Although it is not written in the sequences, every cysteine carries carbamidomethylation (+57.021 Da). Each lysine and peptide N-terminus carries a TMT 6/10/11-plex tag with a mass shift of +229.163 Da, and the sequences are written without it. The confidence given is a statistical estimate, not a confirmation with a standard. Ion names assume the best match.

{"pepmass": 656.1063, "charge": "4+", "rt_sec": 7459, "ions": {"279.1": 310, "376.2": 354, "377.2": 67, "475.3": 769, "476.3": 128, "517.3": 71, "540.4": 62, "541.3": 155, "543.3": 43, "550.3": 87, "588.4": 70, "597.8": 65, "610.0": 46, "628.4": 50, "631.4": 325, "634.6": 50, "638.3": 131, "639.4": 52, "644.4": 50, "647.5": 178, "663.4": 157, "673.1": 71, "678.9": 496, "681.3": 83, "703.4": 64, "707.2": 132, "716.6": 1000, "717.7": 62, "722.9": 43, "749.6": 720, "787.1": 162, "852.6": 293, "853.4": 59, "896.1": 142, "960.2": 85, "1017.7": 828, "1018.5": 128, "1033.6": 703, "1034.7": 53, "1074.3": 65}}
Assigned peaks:
- 376.2: y(1) +K
- 475.3: y(2) +V
- 588.4: y(3) +I
- 703.4: y(4) +D
- 647.5: y(9)^2
- 787.1: b(11)^2
- 852.6: b(12)^2 +M
- 896.1: b(13)^2 +S
- 960.2: b(14)^2 +Q
- 1017.7: b(15)^2 +D
- 638.3: y(9)-H2O^2
- 681.3: b(4)-NH3
- 377.2: y(1) M+1
- 476.3: y(2) M+1
Ranking: {"NLQLLM[+15.9949]DRVDEMSQDIVK": 0.85, "NLQLLMDRVDEM[+15.9949]SQDIVK": 0.15}
The site of the modification is ambiguous.
Mods: oxidation on M6; Monoisotopic mass: 2620.3970 Da; Error: -0.3 ppm; Backbone bonds with an ion: 8 of 17; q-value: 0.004; Protein match: Eukaryotic translation initiation factor 3 subunit H (EIF3H, O15372); Protein positions: 242-259; Taxon: Homo sapiens; Precursor neutral mass: 2620.396 Da

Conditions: The biological material was derived from Homo sapiens. Sample details: fraction: 18. Peptides were generated by digestion with trypsin. The instrument was Orbitrap Fusion Lumos, and the fragmentation method was CID. Fragments were measured at unit resolution, so match them within 0.5 m/z.